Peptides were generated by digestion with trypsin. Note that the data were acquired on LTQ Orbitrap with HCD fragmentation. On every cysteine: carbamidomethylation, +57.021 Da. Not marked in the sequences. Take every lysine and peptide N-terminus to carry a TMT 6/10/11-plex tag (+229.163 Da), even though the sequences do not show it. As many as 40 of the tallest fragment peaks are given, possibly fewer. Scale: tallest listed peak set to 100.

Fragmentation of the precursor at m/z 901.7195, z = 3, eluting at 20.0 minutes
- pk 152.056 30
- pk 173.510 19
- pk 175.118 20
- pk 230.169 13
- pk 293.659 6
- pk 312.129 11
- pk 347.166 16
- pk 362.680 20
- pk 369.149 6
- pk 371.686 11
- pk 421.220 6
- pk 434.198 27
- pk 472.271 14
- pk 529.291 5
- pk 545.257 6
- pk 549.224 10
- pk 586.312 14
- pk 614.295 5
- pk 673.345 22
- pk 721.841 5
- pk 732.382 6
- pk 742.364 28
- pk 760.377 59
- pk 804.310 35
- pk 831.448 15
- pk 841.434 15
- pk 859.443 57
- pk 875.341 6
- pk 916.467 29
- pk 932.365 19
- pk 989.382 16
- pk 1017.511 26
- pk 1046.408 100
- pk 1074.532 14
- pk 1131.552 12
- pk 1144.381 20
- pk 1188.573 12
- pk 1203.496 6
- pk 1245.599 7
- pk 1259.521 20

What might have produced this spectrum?
GGGAGGSSVGTGGGGTGGVGGGAGS[Phospho]EDSGDR (99%)

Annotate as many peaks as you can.
y1 at 175.118, whole tag at 230.169, y3 at 347.166, y4 at 434.198, b4 at 472.271, b5 at 529.291, y5 at 549.224, b6 at 586.312, b7 at 673.345, a8 at 732.382, b8-H2O at 742.364, b8 at 760.377, y8-H3PO4 at 804.310, a9 at 831.448, b9-H2O at 841.434, b9 at 859.443, y9-H3PO4 at 875.341, b10 at 916.467, y10-H3PO4 at 932.365, y11-H3PO4 at 989.382, b11 at 1017.511, y12-H3PO4 at 1046.408, b12 at 1074.532, b13 at 1131.552, y12 at 1144.381, b14 at 1188.573, b15 at 1245.599, y15-H3PO4 at 1259.521

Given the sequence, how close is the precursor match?
-0.1 ppm, based on a calculated m/z of 901.7196.